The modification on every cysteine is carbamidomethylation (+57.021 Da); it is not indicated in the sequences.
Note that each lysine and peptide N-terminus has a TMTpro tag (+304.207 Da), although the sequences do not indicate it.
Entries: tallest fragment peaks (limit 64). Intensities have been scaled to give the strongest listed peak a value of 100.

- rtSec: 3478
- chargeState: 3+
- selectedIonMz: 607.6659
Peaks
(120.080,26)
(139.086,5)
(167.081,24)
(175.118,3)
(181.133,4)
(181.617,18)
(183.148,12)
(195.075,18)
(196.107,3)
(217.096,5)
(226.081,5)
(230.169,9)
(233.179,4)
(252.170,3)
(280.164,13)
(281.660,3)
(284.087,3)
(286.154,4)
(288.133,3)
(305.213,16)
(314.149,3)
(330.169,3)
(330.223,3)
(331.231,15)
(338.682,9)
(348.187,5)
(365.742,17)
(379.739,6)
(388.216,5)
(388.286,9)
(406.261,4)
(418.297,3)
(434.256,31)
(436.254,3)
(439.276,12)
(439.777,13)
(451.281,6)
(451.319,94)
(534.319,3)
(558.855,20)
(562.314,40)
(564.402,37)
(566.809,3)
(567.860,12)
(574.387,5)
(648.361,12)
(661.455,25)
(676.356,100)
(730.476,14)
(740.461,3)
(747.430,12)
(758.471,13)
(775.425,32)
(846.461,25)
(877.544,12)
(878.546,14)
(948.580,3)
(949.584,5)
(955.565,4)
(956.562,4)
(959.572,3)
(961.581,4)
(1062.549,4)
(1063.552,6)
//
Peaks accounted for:
* 120.080 = imm(F)
* 305.213 = whole tag
* 331.231 = y3 2+
* 365.742 = y4-H3PO4 2+
* 406.261 = a1
* 434.256 = b1
* 439.276 = y5-H3PO4 2+
* 439.777 = y5-H3PO4 2+ iso1
* 451.319 = y1
* 534.319 = a2
* 562.314 = b2
* 564.402 = y2
* 648.361 = a3
* 661.455 = y3
* 676.356 = b3
* 730.476 = y4-H3PO4
* 747.430 = a4
* 775.425 = b4
* 846.461 = b5
* 877.544 = y5-H3PO4
* 948.580 = y6-H3PO4
* 1062.549 = b7-H3PO4
Assignment: EQNVAFS[+79.9663]PLK - 0.99
Modified residues: phosphorylation on S7; Molecular formula: C67[13C]14H132N15[15N]4O25P; Calculated monoisotopic mass: 1819.9730 Da; Mass error: +1.5 ppm; Bond coverage: 8 of 9; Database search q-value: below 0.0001; Protein: Dihydropyrimidine dehydrogenase [NADP(+)] (DPYD, Q12882); Location: 899-908; Protein's organism: Homo sapiens; Residues whose order the peaks leave open: F6-S7

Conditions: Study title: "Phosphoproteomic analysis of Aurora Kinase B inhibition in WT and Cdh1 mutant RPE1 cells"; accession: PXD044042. Species sampled: Homo sapiens. Conditions of this sample: strain: RPE1; material: cells; tmt mix: wild type and Cdh1 mutant, barasertib and untreated. Proteins were proteolysed with trypsin. Fragmentation by HCD; spectra measured on Orbitrap Eclipse.